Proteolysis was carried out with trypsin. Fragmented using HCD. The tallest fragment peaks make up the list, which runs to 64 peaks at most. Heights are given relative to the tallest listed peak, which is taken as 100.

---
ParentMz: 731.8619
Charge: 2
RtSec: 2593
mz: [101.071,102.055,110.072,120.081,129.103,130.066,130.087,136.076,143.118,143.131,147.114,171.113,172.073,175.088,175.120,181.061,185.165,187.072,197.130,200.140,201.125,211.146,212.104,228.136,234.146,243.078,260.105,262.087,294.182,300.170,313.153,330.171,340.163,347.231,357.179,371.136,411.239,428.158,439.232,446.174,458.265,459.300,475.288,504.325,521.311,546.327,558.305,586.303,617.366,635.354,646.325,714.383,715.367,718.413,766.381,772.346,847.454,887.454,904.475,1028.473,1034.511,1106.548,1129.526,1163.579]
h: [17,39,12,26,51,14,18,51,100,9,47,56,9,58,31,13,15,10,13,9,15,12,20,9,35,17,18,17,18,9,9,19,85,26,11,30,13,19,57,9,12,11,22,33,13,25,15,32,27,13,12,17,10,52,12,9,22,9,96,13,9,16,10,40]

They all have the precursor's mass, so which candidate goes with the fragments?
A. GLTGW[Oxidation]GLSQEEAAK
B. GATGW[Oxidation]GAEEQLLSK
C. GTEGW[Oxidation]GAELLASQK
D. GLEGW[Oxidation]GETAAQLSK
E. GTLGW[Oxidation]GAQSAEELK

D; GLEGW[Oxidation]GETAAQLSK.

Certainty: 0.90
Peak assignments: 101.071 [imm Q]; 102.055 [imm E]; 129.103 [y1-H2O]; 130.087 [y1-NH3]; 143.118 [a2]; 147.114 [y1]; 171.113 [b2]; 234.146 [y2]; 347.231 [y3]; 357.179 [b4]; 458.265 [y4-NH3]; 475.288 [y4]; 546.327 [y5]; 617.366 [y6]; 718.413 [y7]; 847.454 [y8]; 887.454 [y9-NH3]; 904.475 [y9]; 1106.548 [y10]; 1163.579 [y11]